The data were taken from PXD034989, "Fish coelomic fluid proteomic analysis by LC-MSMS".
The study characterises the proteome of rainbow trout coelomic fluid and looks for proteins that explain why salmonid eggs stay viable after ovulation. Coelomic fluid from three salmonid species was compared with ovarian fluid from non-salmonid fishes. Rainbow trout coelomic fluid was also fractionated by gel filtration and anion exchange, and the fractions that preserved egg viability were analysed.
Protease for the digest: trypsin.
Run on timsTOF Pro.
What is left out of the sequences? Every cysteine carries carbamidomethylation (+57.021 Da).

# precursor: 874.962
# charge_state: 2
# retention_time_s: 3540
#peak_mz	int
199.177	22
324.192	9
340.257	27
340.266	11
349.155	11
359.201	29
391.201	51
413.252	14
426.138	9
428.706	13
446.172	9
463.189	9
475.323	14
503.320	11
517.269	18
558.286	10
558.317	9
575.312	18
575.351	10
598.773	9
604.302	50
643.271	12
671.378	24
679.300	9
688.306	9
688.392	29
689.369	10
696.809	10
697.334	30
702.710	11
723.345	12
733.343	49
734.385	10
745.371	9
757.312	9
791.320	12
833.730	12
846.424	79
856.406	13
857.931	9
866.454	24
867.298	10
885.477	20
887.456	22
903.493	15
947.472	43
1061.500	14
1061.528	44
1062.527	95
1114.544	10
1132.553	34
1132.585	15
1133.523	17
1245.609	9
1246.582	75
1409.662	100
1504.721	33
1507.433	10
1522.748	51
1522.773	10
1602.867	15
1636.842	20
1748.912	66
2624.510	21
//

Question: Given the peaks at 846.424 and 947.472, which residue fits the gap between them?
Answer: Peak-to-peak difference 101.048; matches threonine (T), residue mass 101.048.

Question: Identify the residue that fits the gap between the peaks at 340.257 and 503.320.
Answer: Here the gap is 163.063, a match for tyrosine (Y) with its residue mass of 163.063.

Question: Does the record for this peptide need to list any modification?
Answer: No, nothing to report.

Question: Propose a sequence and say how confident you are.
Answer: LLIYNANTLESGTPSR
Confidence: confident, 99%

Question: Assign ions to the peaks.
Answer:
359.201  y3
517.269  y5
604.302  y6
733.343  y7
846.424  y8
947.472  y9
1061.528  y10
1132.553  y11
1246.582  y12
1409.662  y13
1522.748  y14
340.257  b3
503.320  b4
688.392  b6
903.493  b8
1114.544  y11-H2O
1504.721  y14-H2O
671.378  b6-NH3
885.477  b8-H2O
199.177  a2
475.323  a4
866.454  prec-NH3 2+
1748.912  prec
463.189  internal YNAN

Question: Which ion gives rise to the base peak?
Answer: The ion y13 gives the peak at m/z 1409.662; it corresponds to the last 13 residues (YNANTLESGTPSR), charge 1+.

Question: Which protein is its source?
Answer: Ig-like domain-containing protein (A0A8C1UAV4, Cyprinus carpio), residues 62 to 77.

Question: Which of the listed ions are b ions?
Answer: b3, b4, b6 and b8.